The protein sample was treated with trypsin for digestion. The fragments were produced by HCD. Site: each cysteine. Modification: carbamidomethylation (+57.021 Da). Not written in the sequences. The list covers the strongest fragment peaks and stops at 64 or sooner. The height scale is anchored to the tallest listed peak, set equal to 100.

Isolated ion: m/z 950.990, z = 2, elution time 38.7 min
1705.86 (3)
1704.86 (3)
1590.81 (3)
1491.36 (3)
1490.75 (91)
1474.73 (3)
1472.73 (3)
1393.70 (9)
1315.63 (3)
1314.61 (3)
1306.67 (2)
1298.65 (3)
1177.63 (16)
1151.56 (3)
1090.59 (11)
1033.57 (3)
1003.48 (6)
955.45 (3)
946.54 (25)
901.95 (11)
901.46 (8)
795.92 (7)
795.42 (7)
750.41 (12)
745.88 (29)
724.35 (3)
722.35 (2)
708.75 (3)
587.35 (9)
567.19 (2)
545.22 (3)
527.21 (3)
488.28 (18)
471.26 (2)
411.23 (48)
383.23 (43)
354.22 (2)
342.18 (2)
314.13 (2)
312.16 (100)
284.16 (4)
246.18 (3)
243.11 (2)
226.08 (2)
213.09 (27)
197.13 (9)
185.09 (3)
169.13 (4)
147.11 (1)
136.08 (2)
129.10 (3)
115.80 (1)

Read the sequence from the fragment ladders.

Precursor m/z = 950.990, charge = 2+, neutral mass = 1899.965 Da.

y-ion ladder, read starting at the C-terminus, from H2O plus a proton (19.018):
y1 147.11: +128.09 = K
y2 246.18: +99.07 = V
y4 488.28: +242.10 = a mass that would fit N + Q
y5 587.35: +99.07 = V
y6 750.41: +163.06 = Y
y8 946.54: +196.13 = a mass that would fit P + V
y9 1033.57: +87.03 = S
y10 1090.59: +57.02 = G
y11 1177.63: +87.04 = S
y12 1306.67: +129.04 = E
y13 1393.70: +87.03 = S
y14 1490.75: +97.05 = P
y16 1704.86: +214.11 = a mass that would fit D + V
Whole peptide (MH+) minus the last y ion: 196.11 = a mass that would fit P + V

From the N-terminus, the b series, with one proton (1.007) as its origin:
b2 197.13: +196.12 = a mass that would fit P + V
b3 312.16: +115.03 = D
b4 411.23: +99.07 = V
b? 724.35: +313.12 = an open gap
b? 955.45: +231.10 = an open gap
b? 1151.56: +196.11 = a mass that would fit P + V
b? 1314.61: +163.05 = Y

These singly charged ions give only part of the sequence: [gap 196.12]DVPSESGS[gap 196.11]YV[gap 242.10]VK.

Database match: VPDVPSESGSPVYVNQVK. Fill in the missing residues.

The gap of 196.12 is VP, calculated 196.121.
The gap of 196.11 is PV, calculated 196.121.
The gap of 242.10 is NQ, calculated 242.102.
Total: 1899.958 Da calculated, 1899.965 Da from the precursor.

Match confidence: confident, 99%
What each peak is: 147.11 y1 | 246.18 y2 | 488.28 y4 | 587.35 y5 | 750.41 y6 | 946.54 y8 | 1033.57 y9 | 1090.59 y10 | 1177.63 y11 | 1306.67 y12 | 1393.70 y13 | 1490.75 y14 | 745.88 y14++ | 795.42 y15++ | 1704.86 y16 | 901.46 y17++ | 197.13 b2 | 312.16 b3 | 411.23 b4 | 724.35 b7 | 955.45 b10 | 1151.56 b12 | 1314.61 b13 | 129.10 y1-H2O | 471.26 y4-NH3 | 1472.73 y14-H2O | 169.13 a2 | 284.16 a3 | 383.23 a4 | 185.09 internal-PS | 213.09 internal-PD | 243.11 internal-NQ | 314.13 internal-PSE | 342.18 internal-VNQ | 545.22 internal-PSESGS | 136.08 imm(Y) | 795.92 y15++ isotope | 901.95 y17++ isotope | 1705.86 y16 isotope